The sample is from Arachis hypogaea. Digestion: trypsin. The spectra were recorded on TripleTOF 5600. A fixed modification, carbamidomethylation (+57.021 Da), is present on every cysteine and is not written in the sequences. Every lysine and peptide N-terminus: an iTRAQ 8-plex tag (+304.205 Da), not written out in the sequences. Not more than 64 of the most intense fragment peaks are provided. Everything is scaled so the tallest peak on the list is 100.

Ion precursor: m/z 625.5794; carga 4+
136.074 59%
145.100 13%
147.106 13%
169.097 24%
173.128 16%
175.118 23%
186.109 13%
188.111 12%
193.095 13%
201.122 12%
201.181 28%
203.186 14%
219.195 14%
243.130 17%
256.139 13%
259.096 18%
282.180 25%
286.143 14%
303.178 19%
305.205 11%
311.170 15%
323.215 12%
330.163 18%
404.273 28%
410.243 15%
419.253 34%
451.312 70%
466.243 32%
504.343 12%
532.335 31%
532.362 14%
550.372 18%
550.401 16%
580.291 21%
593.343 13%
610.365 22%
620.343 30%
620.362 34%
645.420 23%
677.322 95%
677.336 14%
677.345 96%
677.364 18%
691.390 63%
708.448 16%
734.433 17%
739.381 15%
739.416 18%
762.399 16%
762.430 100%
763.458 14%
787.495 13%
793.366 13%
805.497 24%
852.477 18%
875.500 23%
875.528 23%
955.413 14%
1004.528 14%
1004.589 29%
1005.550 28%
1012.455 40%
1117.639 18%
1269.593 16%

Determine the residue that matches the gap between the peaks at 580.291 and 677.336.
Spacing 97.045 -> proline (P), residue mass 97.053.

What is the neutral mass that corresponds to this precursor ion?
2498.288 Da = 4 × (m/z − 1.00728).

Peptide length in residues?
A total of 21 residues.

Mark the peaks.
136.074,immonium Y
175.118,y1
303.178,y3
404.273,b1
466.243,y4
580.291,y5
620.362,b3
677.336,y6
691.390,b4
734.433,a5
739.381,y14-H2O++
762.430,b5
875.500,b6
955.413,y8
1012.455,y9
1117.639,b8
1269.593,y12

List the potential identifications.
VTDAAIELLGSLGYDPNYGAR
Reliability: 0.98

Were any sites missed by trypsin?
The peptide contains none.